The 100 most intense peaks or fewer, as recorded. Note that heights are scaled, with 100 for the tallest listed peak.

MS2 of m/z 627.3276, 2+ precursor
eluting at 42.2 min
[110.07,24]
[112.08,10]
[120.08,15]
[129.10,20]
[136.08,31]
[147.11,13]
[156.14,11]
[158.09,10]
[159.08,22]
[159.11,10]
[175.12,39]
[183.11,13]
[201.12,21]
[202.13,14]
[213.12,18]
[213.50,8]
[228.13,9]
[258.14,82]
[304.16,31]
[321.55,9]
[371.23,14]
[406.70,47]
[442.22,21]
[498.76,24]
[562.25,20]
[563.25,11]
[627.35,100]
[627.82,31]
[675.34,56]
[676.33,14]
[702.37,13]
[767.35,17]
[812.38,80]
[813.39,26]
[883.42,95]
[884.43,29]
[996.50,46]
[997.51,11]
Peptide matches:
1) TGVLAHLEEER (0.99)
Modified residues: none
Calculated mass: 1252.6412 Da
Bond coverage: 8 of 10
Fragment matches: 110.07: immonium H, 158.09: y1-NH3, 159.08: b2, 175.12: y1, 258.14: b3, 304.16: y2, 371.23: b4, 406.70: y6^2, 442.22: y7^2, 498.76: y8^2, 562.25: y4, 563.25: y4+i, 675.34: y5, 812.38: y6, 813.39: y6+i, 883.42: y7, 884.43: y7+i, 996.50: y8, 997.51: y8+i

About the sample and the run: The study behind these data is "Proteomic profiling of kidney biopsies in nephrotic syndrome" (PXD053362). The biological material was derived from Homo sapiens. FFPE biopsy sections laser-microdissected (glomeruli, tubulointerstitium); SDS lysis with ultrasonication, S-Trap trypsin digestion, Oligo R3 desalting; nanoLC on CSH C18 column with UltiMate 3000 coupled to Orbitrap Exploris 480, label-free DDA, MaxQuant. The sample: material: laser-microdissected kidney biopsy tissue (FFPE); clinical group: idiopathic nephrotic syndrome. The protease here was trypsin. Note that the data were acquired on Orbitrap Exploris 480 with HCD fragmentation.